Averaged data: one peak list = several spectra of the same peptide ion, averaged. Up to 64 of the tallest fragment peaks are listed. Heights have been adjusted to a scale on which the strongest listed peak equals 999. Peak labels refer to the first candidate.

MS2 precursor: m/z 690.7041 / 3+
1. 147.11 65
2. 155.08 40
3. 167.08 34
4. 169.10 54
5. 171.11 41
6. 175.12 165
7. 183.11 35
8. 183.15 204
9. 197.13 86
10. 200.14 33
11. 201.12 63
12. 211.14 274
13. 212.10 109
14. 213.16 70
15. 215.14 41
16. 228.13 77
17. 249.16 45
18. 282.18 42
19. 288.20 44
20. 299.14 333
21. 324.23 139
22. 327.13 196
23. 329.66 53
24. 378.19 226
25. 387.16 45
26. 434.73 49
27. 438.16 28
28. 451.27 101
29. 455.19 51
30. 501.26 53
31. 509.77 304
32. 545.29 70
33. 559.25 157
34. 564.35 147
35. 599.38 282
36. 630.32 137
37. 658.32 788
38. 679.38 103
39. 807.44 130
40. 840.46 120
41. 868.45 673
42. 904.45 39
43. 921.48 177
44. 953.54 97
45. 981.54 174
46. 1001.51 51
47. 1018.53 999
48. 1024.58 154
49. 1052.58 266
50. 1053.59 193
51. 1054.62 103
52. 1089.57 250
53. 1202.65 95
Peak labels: int. AP = 169.10, int. AV = 171.11, y_1 = 175.12, int. PL-CO = 183.15, int. VP = 197.13, int. PL = 211.14, int. PN = 212.10, int. LAP = 282.18, y_2 = 288.20, int. PLL = 324.23, b_6++ = 329.66, b_7++ = 378.19, b_3 = 387.16, b_8++ = 434.73, y_3 = 451.27, int. PNQD = 455.19, y_8-NH3++ = 501.26, y_8++ = 509.77, y_9++ = 545.29, b_5 = 559.25, y_4 = 564.35, a_6 = 630.32, b_6 = 658.32, y_5 = 679.38, y_6 = 807.44, a_8 = 840.46, b_8 = 868.45, y_7-NH3 = 904.45, y_7 = 921.48, a_9 = 953.54, b_9 = 981.54, y_8-NH3 = 1001.51, y_8 = 1018.53, a_10 = 1024.58, b_10 = 1052.58, b_10 iso1 = 1053.59, y_9 = 1089.57, y_10 = 1202.65
Match: RDDTAVPLLAPNQDIYLR
Match probability: 99%
Molecular formula: C91H148N26O29; Monoisotopic mass: 2069.0906 Da; Matched intensity: 83%; Backbone bonds with an ion: 14 of 17; Source protein: Protein HemX (hemX, P09127); Location: 263-280; Taxon: Escherichia coli; Order taken from the database: R1-D3, T4-A5

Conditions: The sample originates from Escherichia coli. How were the ions fragmented? By HCD.